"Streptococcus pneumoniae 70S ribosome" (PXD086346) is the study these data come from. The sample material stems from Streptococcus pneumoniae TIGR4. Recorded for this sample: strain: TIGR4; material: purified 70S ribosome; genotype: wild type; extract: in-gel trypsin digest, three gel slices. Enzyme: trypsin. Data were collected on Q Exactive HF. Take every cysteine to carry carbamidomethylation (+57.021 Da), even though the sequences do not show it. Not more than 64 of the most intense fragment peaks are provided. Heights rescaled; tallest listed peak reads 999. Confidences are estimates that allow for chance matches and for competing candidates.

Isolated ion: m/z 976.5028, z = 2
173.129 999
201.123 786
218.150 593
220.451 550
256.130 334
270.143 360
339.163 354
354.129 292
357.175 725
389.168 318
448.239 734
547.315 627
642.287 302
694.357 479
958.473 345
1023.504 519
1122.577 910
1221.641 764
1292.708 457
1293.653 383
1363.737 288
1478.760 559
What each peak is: a2 173.13; b2 201.12; y2 218.15; b3-H2O 270.14; b4-H2O 357.18; int. SSVD 389.17; y4 448.24; y5 547.32; y9 1023.50; y10 1122.58; y11 1221.64; y12 1292.71; y13 1363.74; y14 1478.76
Matches:
  SLSSVDAAVVNNTFVTEAK: 99%
Mods: none
Calculated monoisotopic mass: 1950.9898 Da
Precursor mass error: +0.6 ppm
Share of listed intensity explained: 74%
Protein: Lipoprotein (SP_0149, A0A0H2UN92)
Protein's organism: Streptococcus pneumoniae